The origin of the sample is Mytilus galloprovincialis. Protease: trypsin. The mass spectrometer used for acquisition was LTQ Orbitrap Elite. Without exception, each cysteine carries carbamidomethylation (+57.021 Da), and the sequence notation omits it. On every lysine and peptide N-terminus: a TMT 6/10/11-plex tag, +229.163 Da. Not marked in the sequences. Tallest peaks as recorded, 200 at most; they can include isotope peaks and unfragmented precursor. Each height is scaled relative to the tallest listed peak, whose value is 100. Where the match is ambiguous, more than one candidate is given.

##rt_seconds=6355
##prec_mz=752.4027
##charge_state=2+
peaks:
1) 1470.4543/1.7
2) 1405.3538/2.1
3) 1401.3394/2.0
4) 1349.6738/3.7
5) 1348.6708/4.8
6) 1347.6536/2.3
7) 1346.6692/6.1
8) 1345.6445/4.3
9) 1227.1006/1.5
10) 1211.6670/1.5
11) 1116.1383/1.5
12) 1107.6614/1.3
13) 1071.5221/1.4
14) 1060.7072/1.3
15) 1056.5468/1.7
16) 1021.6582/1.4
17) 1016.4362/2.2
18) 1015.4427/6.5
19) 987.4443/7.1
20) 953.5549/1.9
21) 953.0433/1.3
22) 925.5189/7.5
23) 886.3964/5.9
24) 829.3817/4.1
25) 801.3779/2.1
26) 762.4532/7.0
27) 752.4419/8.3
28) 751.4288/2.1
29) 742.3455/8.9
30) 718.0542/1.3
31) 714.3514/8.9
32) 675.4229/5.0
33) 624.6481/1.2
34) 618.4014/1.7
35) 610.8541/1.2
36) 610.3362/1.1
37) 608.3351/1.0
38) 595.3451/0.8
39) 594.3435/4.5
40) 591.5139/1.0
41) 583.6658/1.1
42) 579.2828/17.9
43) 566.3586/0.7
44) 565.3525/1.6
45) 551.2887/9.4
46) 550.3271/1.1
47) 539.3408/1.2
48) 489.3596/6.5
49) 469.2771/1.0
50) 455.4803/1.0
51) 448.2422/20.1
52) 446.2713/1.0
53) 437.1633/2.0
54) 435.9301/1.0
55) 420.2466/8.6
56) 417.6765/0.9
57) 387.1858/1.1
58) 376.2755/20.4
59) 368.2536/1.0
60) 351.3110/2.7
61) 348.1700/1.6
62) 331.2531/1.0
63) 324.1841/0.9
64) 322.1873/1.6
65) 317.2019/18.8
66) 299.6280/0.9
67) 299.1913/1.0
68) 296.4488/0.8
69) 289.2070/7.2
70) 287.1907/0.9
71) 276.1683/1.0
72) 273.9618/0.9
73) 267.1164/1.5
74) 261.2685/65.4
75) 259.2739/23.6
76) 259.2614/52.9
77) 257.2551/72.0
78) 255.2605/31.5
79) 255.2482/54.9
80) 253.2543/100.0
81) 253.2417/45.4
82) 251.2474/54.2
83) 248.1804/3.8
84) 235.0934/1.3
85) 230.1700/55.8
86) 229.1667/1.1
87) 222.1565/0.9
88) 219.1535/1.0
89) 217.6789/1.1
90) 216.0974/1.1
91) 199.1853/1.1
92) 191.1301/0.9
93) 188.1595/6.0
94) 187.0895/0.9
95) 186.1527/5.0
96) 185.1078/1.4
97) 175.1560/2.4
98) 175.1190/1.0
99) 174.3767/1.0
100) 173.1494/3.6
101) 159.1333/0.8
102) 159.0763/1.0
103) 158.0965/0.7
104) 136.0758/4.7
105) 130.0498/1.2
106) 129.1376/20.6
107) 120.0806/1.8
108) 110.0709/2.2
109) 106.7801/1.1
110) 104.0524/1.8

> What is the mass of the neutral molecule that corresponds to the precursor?
Take the m/z, subtract 1.00728, multiply what remains by 2, and you get 1502.791 Da.

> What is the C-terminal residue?
Residue: lysine (K).

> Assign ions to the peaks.
104.05: immonium M | 129.14: reporter | 136.08: immonium Y | 230.17: intact tag | 289.21: a1 | 317.20: b1 | 376.28: y1 | 420.25: a2 | 448.24: b2 | 489.36: y2 | 551.29: a3 | 579.28: b3 | 618.40: y3 | 675.42: y4 | 714.35: a4 | 742.35: b4 | 762.45: y5 | 801.38: a5 | 829.38: b5 | 886.40: b6 | 925.52: y6 | 987.44: a7 | 1015.44: b7

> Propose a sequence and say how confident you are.
SMMYSGELK
Conf.: high

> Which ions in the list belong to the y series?
y1, y2, y3, y4, y5 and y6.

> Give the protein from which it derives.
IMP dehydrogenase (MGAL_10B030370, A0A8B6DU64), residues 179 to 187.

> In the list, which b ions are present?
b1, b2, b3, b4, b5, b6 and b7.